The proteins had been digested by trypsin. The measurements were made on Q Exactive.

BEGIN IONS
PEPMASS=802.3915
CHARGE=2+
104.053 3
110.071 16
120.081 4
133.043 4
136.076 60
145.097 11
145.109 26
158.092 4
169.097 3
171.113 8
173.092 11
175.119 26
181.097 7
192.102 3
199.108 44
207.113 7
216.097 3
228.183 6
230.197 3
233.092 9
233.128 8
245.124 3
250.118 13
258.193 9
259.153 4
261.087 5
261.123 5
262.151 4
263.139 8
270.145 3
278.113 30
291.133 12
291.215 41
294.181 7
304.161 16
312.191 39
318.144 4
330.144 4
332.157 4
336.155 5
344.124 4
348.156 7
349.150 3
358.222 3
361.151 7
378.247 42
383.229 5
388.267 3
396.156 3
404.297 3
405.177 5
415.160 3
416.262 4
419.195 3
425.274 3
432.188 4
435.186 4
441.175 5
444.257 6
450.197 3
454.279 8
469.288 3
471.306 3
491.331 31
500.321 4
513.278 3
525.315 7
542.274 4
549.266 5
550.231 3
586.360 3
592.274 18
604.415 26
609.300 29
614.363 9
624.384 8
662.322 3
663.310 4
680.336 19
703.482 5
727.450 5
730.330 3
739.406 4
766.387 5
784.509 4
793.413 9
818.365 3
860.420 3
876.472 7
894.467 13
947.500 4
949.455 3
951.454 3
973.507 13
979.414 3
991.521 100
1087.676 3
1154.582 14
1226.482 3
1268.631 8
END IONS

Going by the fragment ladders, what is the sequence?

Taking the precursor at m/z 802.3915 with its charge of 2+, we get a neutral mass of 1602.768 Da.

y ions: C-terminus first, starting mass water plus a proton (19.018):
y1 175.119: +156.101 = R
y2 262.151: +87.032 = S
y? 609.300: +347.149 = an unresolved gap
y? 680.336: +71.036 = A
y? 793.413: +113.077 = L/I
y? 894.467: +101.054 = T
y? 991.521: +97.054 = P
y? 1154.582: +163.061 = Y
y? 1268.631: +114.049 = N
Intact peptide (MH+) less the final y ion: 335.14 = an unresolved gap

With a proton (1.007) as the starting point, the b ladder from the N-terminus reads:
b2 173.092: +172.085 = a gap consistent with A + T
b3 336.155: +163.063 = Y
b4 450.197: +114.042 = N

Putting the steps together: [172.085]YNYPTLA[347.149]SR. This is not a full sequence. Read L as L or I.

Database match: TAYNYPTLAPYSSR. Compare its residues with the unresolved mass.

Gap 172.085 -> TA (172.085)
Gap 347.149 -> PYS (347.148)
Total: 1602.768 Da calculated, 1602.768 Da from the precursor.

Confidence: very high, 99%
Assigned peaks:
ion	m/z
Imm-Y	136.076
a2	145.097
y1-NH3	158.092
b2	173.092
y1	175.119
y2-NH3	245.124
y2	262.151
internal-PTL-H2O	294.181
internal-PTL	312.191
b3-H2O	318.144
internal-PYS-H2O	330.144
y3-NH3	332.157
b3	336.155
internal-PYS	348.156
internal-AYN	349.150
internal-PTLA	383.229
internal-APYS	419.195
b4-H2O	432.188
internal-PYSS	435.186
internal-YNY	441.175
b4	450.197
y5-NH3	592.274
y5	609.300
y6-H2O	662.322
y6-NH3	663.310
y6	680.336
y7	793.413
y8	894.467
y9-H2O	973.507
y9	991.521
y10	1154.582
y11	1268.631